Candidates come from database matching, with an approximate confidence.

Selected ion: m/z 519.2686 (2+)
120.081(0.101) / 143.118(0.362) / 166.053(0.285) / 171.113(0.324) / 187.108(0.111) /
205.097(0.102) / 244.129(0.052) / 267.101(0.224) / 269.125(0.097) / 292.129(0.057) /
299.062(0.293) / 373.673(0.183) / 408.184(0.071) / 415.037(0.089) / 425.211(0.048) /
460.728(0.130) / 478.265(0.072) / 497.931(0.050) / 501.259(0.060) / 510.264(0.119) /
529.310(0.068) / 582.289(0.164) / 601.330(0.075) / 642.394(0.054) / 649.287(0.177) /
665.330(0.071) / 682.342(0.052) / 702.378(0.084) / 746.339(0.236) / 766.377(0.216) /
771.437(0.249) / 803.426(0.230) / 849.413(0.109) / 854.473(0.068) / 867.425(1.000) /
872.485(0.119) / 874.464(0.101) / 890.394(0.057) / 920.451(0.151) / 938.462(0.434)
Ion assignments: y1 166.053, y2 267.101, y5 665.330, y6 766.377, y7 867.425, y8 938.462, b2 171.113, b5 529.310, b6 642.394, b7 771.437, b8 872.485, y5-CH4SO 601.330, y6-CH4SO 702.378, y7-CH4SO 803.426, y7-H2O 849.413, y7-H2O++ 425.211, y8-CH4SO 874.464, y8-H2O 920.451, y8-H2O++ 460.728, b8-H2O 854.473, a2 143.118, parent-H2O++ 510.264
Proposed peptide: VATTRIETM[+15.9949]
P(correct): 99%
Elemental formula: C42H76N12O16S
Mass error: +0.3 ppm
Share of listed intensity explained: 69%
Bonds covered: 8 of 8
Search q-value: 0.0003
From protein: Valine--tRNA ligase (VARS1, P26640)
Protein positions: 533-541
Species: Homo sapiens
Residues the ladder does not order: none

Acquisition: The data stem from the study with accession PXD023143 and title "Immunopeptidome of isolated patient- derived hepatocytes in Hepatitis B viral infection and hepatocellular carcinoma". Species of origin: Homo sapiens. Sample details: extract: HLA-I bound peptides (immunoprecipitation). Keep in mind that nobody digested this sample with a protease before measuring it. Tandem mass spectra were obtained on Orbitrap Fusion Lumos by means of HCD fragmentation.